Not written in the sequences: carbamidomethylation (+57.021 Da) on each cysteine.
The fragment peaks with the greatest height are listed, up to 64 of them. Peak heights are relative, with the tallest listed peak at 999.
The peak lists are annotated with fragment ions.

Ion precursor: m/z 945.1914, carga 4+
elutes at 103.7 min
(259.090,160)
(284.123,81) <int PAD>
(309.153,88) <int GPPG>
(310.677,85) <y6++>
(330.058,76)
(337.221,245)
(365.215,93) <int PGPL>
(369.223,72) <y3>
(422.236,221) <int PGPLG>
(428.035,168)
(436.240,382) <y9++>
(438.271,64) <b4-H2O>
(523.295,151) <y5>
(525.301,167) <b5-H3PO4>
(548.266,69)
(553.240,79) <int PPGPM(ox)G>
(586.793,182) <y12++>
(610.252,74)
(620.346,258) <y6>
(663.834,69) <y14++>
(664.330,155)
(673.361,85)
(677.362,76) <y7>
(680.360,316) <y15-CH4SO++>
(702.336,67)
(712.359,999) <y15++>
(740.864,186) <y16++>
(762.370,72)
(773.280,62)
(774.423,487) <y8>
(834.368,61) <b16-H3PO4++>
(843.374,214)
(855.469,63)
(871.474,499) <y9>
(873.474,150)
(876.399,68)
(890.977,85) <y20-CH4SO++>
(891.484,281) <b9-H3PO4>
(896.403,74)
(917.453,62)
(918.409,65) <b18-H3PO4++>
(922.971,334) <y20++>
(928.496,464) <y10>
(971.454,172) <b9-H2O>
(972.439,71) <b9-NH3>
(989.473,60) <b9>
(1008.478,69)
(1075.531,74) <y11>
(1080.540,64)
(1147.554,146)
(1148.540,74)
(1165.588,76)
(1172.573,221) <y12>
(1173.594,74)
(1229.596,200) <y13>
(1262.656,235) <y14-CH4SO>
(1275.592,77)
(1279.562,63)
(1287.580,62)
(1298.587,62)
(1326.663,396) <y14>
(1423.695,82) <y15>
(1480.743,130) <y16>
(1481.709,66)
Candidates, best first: {"EKVVS(ph)PPATPDNPADS(ph)PAPGPLGPPGPM(ox)GPPGPPGPPR": 0.85}
Modifications: phosphorylation on S5, phosphorylation on S16 and oxidation on M28; Elemental formula: C161H251N43O56P2S; Calculated mass: 3776.7311 Da; Mass error: +1.4 ppm; Backbone bonds with an ion: 15 of 37; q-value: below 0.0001; Order not fixed by the main ion series: E1-T9, P10-A18, P19-L22, P34-G35, P36-R38

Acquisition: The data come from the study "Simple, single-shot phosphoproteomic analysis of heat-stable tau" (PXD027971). The study covers Macaca mulatta and Rattus norvegicus. The sample: material: dorsolateral prefrontal cortex; time: 15.5 years of age; age group: young; extract: heat-stable fraction, TiO2 phosphopeptide enrichment. The digestion used trypsin. What were the spectra measured on? Q Exactive.